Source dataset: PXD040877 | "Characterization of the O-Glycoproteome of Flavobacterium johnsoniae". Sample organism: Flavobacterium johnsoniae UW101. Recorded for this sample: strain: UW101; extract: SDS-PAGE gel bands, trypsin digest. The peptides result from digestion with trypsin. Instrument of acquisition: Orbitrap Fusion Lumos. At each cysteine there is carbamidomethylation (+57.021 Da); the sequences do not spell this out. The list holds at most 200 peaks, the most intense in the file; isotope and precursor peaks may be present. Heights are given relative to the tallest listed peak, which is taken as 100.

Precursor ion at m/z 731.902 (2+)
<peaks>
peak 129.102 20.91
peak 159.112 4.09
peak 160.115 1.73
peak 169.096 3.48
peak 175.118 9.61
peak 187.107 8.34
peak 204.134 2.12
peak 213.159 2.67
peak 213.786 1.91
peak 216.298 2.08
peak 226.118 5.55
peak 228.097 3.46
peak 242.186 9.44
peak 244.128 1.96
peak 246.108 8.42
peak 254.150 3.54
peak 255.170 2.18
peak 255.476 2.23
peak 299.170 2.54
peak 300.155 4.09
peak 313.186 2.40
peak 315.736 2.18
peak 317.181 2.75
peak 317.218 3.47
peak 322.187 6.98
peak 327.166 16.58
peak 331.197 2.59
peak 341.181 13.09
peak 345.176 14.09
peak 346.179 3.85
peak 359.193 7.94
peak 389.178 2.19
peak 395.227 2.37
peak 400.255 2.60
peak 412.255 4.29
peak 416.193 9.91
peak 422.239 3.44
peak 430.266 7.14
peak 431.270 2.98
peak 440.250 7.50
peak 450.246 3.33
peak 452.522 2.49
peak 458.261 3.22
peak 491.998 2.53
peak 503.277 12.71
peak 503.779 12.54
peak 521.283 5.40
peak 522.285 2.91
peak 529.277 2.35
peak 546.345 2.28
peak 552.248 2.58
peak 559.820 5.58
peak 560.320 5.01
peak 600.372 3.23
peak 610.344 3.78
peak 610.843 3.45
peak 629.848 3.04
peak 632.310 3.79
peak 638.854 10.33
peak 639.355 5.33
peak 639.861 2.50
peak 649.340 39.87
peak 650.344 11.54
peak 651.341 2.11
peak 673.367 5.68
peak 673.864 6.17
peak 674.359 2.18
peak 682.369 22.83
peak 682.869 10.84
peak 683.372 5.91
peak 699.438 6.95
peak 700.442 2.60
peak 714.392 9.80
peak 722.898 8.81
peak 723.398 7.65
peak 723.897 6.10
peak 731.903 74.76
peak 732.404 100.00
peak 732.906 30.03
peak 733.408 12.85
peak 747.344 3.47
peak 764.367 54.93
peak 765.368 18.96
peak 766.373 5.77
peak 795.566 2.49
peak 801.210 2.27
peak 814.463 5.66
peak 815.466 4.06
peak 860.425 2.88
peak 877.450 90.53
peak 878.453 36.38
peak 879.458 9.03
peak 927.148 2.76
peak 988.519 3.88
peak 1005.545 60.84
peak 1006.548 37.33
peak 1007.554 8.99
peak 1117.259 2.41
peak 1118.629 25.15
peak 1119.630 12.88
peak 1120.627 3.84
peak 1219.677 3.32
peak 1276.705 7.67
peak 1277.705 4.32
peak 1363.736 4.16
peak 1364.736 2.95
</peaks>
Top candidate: VSGTLKLDQAQFR
Probability correct: 0.99
Other contenders: none close
PTMs: none
Elemental formula: C64H107N19O20
Matched intensity: 88%
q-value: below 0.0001
Protein match: ATP synthase subunit alpha (atpA, A5FL34)
Organism: Flavobacterium johnsoniae
Order not fixed by the main ion series: none
Identified fragments:
732.404  precursor^2+ isotope
877.450  y7
731.903  precursor^2+
1005.545  y8
764.367  y6
649.340  y5
1006.548  y8 isotope
878.453  y7 isotope
732.906  precursor^2+ 2nd isotope
1118.629  y9
682.369  y12^2+
765.368  y6 isotope
327.166  b4-H2O
345.176  b4
1119.630  y9 isotope
733.408  precursor^2+ 3rd isotope
503.277  y8^2+
503.779  y8^2+ isotope
650.344  y5 isotope
682.869  y12^2+ isotope
638.854  y11^2+
175.118  y1
242.186  int(LK)
879.458  y7 2nd isotope
1007.554  y8 2nd isotope
722.898  precursor-H2O^2+
246.108  int(SGT)
187.107  b2
359.193  int(SGTL)
1276.705  y11
723.398  precursor-H2O^2+ isotope
440.250  b5-H2O
430.266  a5
322.187  y2
699.438  b7
673.864  y12-H2O^2+ isotope
723.897  precursor-H2O^2+ 2nd isotope
683.372  y12^2+ 2nd isotope
766.373  y6 2nd isotope
673.367  y12-H2O^2+
814.463  b8
559.820  y9^2+
226.118  b3-H2O
521.283  y4
639.355  y11^2+ isotope
560.320  y9^2+ isotope
1277.705  y11 isotope
1363.736  y12
159.112  a2
815.466  b8 isotope
988.519  y8-NH3
346.179  b4 isotope
1120.627  y9 2nd isotope
632.310  y5-NH3
610.344  y10^2+
169.096  b2-H2O
747.344  y6-NH3
228.097  int(SGT-H2O)
610.843  y10^2+ isotope
450.246  y3
1219.677  y10
458.261  b5
629.848  y11-H2O^2+
431.270  a5 isotope
1364.736  y12 isotope
522.285  y4 isotope
860.425  y7-NH3
317.181  a4
400.255  int(GTLK)
700.442  b7 isotope
639.861  y11^2+ 2nd isotope
651.341  y5 2nd isotope
244.128  b3